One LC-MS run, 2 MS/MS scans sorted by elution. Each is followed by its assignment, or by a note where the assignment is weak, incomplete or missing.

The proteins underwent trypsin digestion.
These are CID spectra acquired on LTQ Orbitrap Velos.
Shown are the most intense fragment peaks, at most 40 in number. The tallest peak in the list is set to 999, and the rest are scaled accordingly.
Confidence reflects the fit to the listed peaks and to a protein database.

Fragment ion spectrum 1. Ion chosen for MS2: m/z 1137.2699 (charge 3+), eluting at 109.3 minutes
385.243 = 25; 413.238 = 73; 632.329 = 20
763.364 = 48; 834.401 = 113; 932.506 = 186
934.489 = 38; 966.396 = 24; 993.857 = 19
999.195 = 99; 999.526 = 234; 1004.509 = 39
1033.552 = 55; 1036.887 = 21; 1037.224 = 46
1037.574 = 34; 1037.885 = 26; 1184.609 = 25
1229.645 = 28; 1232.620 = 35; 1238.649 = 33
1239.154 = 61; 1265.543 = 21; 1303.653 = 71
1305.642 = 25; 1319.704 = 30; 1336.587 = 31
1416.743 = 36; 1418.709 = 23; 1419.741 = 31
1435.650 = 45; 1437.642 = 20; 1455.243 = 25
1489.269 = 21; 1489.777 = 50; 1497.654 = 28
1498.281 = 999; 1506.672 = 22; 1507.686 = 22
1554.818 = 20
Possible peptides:
* ADLIPFNGLVYAESLKGSIGDLTTPPYDIISK isolated at M+2, about even
Peak annotations: 1498.281 = y(28)^2+, 932.506 = y(8), 413.238 = b(4), 1239.154 = b(24)^2+ isotope, 1033.552 = y(9), 1489.777 = y(28)-NH3^2+, 1037.224 = y(29)^3+ isotope, 1238.649 = b(24)^2+, 1419.741 = y(13), 1229.645 = b(24)-H2O^2+, 1184.609 = y(22)^2+, 385.243 = a(4), 1036.887 = y(29)^3+, 1489.269 = y(28)-H2O^2+, 1554.818 = y(29)^2+

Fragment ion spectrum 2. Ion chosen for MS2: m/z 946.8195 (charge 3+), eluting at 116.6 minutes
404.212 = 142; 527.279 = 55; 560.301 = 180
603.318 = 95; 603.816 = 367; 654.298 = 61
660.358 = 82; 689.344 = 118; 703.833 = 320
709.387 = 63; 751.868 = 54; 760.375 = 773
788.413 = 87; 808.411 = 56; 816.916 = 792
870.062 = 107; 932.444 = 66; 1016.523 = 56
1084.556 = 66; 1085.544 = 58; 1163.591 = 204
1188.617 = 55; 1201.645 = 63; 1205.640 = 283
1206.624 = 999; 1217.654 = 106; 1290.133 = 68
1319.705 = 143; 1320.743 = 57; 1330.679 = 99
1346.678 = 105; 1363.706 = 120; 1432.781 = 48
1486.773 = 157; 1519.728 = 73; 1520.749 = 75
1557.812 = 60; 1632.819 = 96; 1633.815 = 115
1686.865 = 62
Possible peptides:
* VQELSTENGAMFVLLPEETFTQ[Deamidated]IIK, about even
Peak annotations: 1206.624 = y(10), 603.816 = y(10)^2+, 1319.705 = y(11), 1633.815 = b(15) isotope, 1632.819 = b(15), 660.358 = y(11)^2+, 1519.728 = b(14), 1188.617 = y(10)-H2O, 1432.781 = y(12)